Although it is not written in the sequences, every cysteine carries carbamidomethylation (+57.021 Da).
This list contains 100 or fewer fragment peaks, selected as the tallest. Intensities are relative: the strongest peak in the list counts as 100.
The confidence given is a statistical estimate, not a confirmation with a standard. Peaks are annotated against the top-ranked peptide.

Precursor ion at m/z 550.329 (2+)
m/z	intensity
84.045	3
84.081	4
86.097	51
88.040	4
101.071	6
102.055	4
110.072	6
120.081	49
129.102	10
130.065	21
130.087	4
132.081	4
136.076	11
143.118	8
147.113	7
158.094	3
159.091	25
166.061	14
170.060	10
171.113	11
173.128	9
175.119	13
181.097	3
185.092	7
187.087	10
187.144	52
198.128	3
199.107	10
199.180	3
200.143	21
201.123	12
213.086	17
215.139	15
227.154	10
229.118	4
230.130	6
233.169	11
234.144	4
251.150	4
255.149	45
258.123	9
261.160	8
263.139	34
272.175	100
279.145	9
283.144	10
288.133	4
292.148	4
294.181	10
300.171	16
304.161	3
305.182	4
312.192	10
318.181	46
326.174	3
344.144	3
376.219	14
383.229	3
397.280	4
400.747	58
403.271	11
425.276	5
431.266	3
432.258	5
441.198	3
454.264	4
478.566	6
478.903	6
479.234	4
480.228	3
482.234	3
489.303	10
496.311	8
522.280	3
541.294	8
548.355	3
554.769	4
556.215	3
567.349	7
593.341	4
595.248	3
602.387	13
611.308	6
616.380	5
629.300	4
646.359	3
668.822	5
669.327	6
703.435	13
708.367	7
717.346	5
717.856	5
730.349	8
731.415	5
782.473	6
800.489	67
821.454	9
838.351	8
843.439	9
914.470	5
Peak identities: 147.113 -> y1 +K, 234.144 -> y2 +S, 305.182 -> y3 +A, 376.219 -> y4 +A, 489.303 -> y5 +I, 602.387 -> y6 +L, 703.435 -> y7 +T, 800.489 -> y8 +P, 400.747 -> y8++, 300.171 -> b2 +WL, 129.102 -> y1-H2O, 130.087 -> y1-NH3, 782.473 -> y8-H2O, 593.341 -> b5-H2O, 272.175 -> a2, 294.181 -> LPT-H2O internal, 312.192 -> LPT internal, 425.276 -> LPTL internal, 496.311 -> PTLIA internal, 567.349 -> PTLIAA internal, 84.081 -> K-NH3 immonium, 86.097 -> L/I immonium, 159.091 -> W immonium
Top candidate: WLPTLIAASK (prob. 99%)
Matched intensity: 39%
Bond coverage: 8 of 9
Source protein: Ubiquitin-like modifier-activating enzyme ATG7 (PSYICH_LOCUS1482, A0A9P0G7F2)
Precursor neutral mass: 1098.643 Da

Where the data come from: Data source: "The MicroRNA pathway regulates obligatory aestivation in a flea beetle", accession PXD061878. Derived from Psylliodes chrysocephalus. Sample conditions: material: whole body, adult females (pool of 4). Enzyme: trypsin. Run on Q Exactive, fragmented with HCD.